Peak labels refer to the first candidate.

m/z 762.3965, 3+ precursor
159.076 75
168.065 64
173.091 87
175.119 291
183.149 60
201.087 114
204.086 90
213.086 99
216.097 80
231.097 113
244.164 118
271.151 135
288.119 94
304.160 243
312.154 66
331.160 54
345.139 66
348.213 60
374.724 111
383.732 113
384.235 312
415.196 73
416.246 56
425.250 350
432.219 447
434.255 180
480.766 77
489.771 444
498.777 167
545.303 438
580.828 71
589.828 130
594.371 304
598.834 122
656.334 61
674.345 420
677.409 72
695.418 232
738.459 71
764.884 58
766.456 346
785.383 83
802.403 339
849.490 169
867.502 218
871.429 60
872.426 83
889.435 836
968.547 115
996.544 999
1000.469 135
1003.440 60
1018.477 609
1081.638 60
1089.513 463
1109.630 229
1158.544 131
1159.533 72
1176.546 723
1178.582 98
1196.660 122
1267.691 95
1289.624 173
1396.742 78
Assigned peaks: b9 = 996.544; y7 = 889.435; y10 = 1176.546; y8 = 1018.477; y9 = 1089.513; y3 = 432.219; b9-18^2 = 489.771; y4 = 545.303; y5 = 674.345; b8-18^2 = 425.250; b7 = 766.456; y6 = 802.403; b3 = 384.235; b5 = 594.371; y1 = 175.119; y2 = 304.160; b6 = 695.418; b10 = 1109.630; b8 = 867.502; b8^2 = 434.255; y11 = 1289.624; b8-18 = 849.490; b9^2 = 498.777; b2 = 271.151; y8-18 = 1000.469; y10-18 = 1158.544; b11-18^2 = 589.828; b11^2 = 598.834; b11 = 1196.660; a9 = 968.547; int(AE) = 201.087; b7^2 = 383.732; int(TE) = 231.097; b7-18^2 = 374.724; int(TE-18) = 213.086; b12 = 1267.691; int(SAE) = 288.119; int(TA) = 173.091; y6-17 = 785.383; int(SQ) = 216.097; b13 = 1396.742; int(SA) = 159.076; y3-17 = 415.196; b6-18 = 677.409; a7 = 738.459; int(ESQ) = 345.139; y5-18 = 656.334; y7-18 = 871.429; b6^2 = 348.213; a10 = 1081.638
Best candidate: NRIPLTATELSAESQEIQER
Match probability: 99%
Formula: C95H161N29O36
Monoisotopic mass: 2284.1659 Da
Explained intensity: 92%
Bonds covered: 17 of 19
Order not shown by the fragments: N1-R2, P4-L5

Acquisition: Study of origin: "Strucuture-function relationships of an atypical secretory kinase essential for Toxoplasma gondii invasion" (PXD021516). The sample originates from Toxoplasma gondii GT1. Protease used: trypsin. The mass spectrometer was Q Exactive Plus.